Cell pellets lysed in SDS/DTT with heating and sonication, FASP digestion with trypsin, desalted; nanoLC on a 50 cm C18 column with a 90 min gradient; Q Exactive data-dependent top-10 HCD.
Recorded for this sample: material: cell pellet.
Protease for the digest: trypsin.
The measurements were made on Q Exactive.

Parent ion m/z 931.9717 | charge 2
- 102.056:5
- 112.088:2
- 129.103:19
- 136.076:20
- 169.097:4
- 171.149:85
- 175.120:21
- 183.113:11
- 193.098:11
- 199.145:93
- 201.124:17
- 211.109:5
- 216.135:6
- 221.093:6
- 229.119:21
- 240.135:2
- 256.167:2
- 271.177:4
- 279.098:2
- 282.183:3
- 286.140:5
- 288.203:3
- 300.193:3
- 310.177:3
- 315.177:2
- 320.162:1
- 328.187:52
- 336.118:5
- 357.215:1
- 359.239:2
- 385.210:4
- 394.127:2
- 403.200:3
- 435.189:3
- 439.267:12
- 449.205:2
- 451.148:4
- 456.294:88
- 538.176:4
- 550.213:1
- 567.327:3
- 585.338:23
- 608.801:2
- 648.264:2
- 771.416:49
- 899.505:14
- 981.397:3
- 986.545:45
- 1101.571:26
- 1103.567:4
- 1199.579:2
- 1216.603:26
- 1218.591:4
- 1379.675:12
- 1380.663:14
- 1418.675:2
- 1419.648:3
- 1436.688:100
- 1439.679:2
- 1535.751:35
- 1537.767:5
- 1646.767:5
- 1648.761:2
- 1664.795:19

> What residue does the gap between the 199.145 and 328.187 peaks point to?
The gap is 129.042, which matches glutamate (E), residue mass 129.043.

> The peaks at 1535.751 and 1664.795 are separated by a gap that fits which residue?
Observed difference: 129.044. Matching residue: glutamate (E). Residue mass: 129.043.

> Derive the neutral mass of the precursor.
Take the m/z, subtract 1.00728, multiply what remains by 2, and you get 1861.929 Da.

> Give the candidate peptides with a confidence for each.
VVEVGYDDSKWEPALR
How sure: 0.99

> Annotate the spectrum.
Imm-E (102.056), Imm-R-NH3 (112.088), Imm-Y (136.076), int. PA (169.097), a2+ (171.149), y1+ (175.120), int. GY-CO (193.098), b2+ (199.145), int. VE-CO (201.124), int. VE-H2O (211.109), int. SK (216.135), int. GY (221.093), int. VE (229.119), y2-NH3+ (271.177), int. YD (279.098), int. PAL (282.183), int. EVG (286.140), y2+ (288.203), a3+ (300.193), b3-H2O+ (310.177), int. VGY (320.162), b3+ (328.187), int. GYD (336.118), y3+ (359.239), int. VEVG (385.210), int. YDD (394.127), int. VGYD (435.189), y4-NH3+ (439.267), int. EVGY (449.205), int. GYDD (451.148), y4+ (456.294), y5-H2O+ (567.327), y5+ (585.338), y10++ (608.801), y6+ (771.416), y7+ (899.505), y8+ (986.545), y9+ (1101.571), y10-NH3+ (1199.579), y10+ (1216.603), y11+ (1379.675), y12-H2O+ (1418.675), y12-NH3+ (1419.648), y12+ (1436.688), y13+ (1535.751), y14+ (1664.795)

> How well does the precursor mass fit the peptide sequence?
A theoretical m/z of 931.9678 puts the error at +4.2 ppm.

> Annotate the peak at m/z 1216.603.
The signal at m/z 1216.603 corresponds to y10+, namely the last 10 residues (DDSKWEPALR), charge 1+.